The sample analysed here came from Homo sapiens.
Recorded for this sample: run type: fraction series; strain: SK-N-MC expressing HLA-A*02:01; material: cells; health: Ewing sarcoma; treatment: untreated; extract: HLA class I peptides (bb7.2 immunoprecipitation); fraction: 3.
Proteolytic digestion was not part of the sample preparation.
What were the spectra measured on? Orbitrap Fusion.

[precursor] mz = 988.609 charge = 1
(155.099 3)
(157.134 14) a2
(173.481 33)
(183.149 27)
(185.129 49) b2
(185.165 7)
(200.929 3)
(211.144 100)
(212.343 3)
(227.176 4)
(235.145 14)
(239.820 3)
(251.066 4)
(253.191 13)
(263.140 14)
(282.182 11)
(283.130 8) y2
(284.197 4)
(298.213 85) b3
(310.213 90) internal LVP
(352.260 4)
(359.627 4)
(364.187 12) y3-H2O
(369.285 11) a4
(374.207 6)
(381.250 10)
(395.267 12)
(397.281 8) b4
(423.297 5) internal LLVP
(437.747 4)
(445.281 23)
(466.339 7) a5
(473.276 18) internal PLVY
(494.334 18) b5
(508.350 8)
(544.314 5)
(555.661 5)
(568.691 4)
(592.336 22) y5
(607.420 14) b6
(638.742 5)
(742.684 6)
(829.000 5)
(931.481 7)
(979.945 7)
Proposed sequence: ALLVPLVYT (high, 99%)
Formula: C49H81N9O12
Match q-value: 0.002